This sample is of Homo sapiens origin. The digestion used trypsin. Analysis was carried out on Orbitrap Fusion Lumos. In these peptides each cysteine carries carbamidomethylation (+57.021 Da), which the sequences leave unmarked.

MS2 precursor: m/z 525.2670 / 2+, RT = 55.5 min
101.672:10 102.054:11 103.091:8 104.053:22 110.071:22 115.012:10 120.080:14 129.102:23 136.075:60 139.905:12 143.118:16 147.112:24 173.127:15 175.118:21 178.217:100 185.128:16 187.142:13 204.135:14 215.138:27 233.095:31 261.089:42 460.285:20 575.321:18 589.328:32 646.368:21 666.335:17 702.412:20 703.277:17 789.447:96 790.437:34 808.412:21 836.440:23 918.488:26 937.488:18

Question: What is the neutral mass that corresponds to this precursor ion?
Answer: Evaluating 2 × (m/z − 1.00728) gives 1048.519 Da.

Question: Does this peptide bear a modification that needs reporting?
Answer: Modifications to report: none.

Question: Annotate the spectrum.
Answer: y_1 +R = 175.118, y_4 +TAL = 460.285, y_5 +E = 589.328, y_6 +L = 702.412, y_7 +S = 789.447, y_8 +E = 918.488, b_2 +ME = 261.089, a_2 = 233.095, immonium E = 102.054, immonium M = 104.053

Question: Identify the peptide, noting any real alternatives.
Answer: MESLETALR
Probability correct: 0.99
Other candidates: none